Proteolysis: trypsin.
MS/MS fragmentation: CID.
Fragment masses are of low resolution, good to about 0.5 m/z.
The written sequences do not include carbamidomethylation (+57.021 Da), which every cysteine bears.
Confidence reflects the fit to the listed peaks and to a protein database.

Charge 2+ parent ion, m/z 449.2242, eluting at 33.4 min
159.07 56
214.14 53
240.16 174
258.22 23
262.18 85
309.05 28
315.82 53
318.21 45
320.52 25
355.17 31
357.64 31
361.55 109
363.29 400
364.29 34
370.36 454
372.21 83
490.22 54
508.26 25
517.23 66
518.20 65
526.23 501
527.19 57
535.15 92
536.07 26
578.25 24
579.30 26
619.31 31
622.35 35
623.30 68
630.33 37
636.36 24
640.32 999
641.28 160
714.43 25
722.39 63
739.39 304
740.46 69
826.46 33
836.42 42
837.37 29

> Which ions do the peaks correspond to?
y2 +SR 262.18, y3 +T 363.29, y4 +Y 526.23, y5 +N 640.32, y6 +V 739.39, y6(2+) 370.36, y7 +S 826.46, b2 +AS 159.07, b3 +V 258.22, b4 +N 372.21, b5 +Y 535.15, b6 +T 636.36, y4-18 508.26, y5-18 622.35, y5-17 623.30, y6-17 722.39, b3-18 240.16, b4-17 355.17, b5-18 517.23, b6-17 619.31, y3 M+1 364.29, y4 M+1 527.19, b5 M+1 536.07, y5 M+1 641.28, y6 M+1 740.46

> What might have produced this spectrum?
1. ASVNYTSR	99%

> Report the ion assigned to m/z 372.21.
The peak at m/z 372.21 belongs to b4, i.e. the first 4 residues (ASVN), charge 1+.

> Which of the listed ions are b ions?
b2, b3, b4, b5 and b6.